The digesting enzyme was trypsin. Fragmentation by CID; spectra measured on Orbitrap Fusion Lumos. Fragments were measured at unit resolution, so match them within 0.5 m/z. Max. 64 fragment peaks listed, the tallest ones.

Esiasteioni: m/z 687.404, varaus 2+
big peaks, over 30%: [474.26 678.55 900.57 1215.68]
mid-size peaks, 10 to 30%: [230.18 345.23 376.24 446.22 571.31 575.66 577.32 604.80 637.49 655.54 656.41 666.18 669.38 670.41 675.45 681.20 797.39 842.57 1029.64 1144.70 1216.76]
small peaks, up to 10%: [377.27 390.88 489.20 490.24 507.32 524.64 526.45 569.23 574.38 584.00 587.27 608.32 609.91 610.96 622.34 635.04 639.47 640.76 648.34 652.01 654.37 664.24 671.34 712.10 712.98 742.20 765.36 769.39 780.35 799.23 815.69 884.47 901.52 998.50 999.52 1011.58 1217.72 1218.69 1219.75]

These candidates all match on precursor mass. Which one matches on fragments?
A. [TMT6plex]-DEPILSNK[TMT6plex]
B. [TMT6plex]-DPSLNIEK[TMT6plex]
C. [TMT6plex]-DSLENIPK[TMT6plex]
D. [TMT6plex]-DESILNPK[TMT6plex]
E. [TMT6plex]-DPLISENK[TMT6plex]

A

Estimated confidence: 98%
Interpreted peaks: 345.23 = b1; 376.24 = y1; 377.27 = y1 M+1; 446.22 = a2; 474.26 = b2; 490.24 = y2; 571.31 = b3; 577.32 = y3; 678.55 = precursor-H2O 2+; 769.39 = a5; 797.39 = b5; 884.47 = b6; 900.57 = y6; 901.52 = y6 M+1; 998.50 = b7; 999.52 = b7 M+1; 1011.58 = y7-H2O; 1029.64 = y7